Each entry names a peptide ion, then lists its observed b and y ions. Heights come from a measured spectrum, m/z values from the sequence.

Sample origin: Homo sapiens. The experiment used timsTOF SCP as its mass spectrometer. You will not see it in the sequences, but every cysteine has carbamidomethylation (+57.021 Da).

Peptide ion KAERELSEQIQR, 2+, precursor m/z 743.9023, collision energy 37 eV
329.182:0.374 (b3)|485.283:0.313 (b4)|544.320:0.355 (y4)|614.326:0.380 (b5)|760.395:1.000 (y6)
873.479:0.259 (y7)|1002.521:0.879 (y8)|1184.627:0.223 (b10)|1312.686:0.398 (b11)

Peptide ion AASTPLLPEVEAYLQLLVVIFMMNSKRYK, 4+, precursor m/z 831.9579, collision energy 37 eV
147.113:0.090 (y1)|466.277:0.550 (y3)|541.298:0.680 (b6)|654.382:0.800 (b7)|871.496:0.940 (y14^2)
880.477:0.820 (b9)|935.526:1.000 (y15^2)|979.546:0.790 (b10)|1073.599:0.620 (y17^2)|1173.639:0.530 (y19^2)
1179.626:0.440 (b12)|1204.597:0.390 (y9)|1223.173:0.680 (y20^2)

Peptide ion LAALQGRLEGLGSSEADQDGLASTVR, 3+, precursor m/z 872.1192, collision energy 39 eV
274.187:0.471 (y2)|375.235:0.898 (y3)|462.267:0.535 (y4)|473.751:0.937 (y9^2)|533.304:0.624 (y5)
590.346:1.000 (b12^2)|646.388:0.522 (y6)|674.821:0.121 (y13^2)|703.410:0.458 (y7)|710.431:0.841 (b7)
741.899:0.503 (b15^2)|777.418:0.510 (b16^2)|803.389:0.140 (y16^2)|818.437:0.465 (y8)|823.515:0.465 (b8)
898.961:0.624 (b18^2)|946.495:0.395 (y9)|952.557:0.516 (b9)|956.474:0.694 (b19^2)|984.985:0.758 (b20^2)
1009.579:0.452 (b10)|1041.527:0.433 (b21^2)|1059.525:0.484 (y21^2)|1061.522:0.274 (y10)|1122.663:0.401 (b11)
1123.554:0.624 (y22^2)|1261.602:0.325 (y12)

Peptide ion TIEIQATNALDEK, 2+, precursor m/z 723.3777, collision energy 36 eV
276.155:0.085 (y2)|344.182:0.899 (b3)|391.182:0.636 (y3)|457.266:0.674 (b4)|504.266:1.000 (y4)
585.324:0.775 (b5)|689.346:0.651 (y6)|790.394:0.504 (y7)|861.431:0.473 (y8)|942.489:0.682 (b9)
989.490:0.868 (y9)|1102.574:0.752 (y10)|1231.616:0.620 (y11)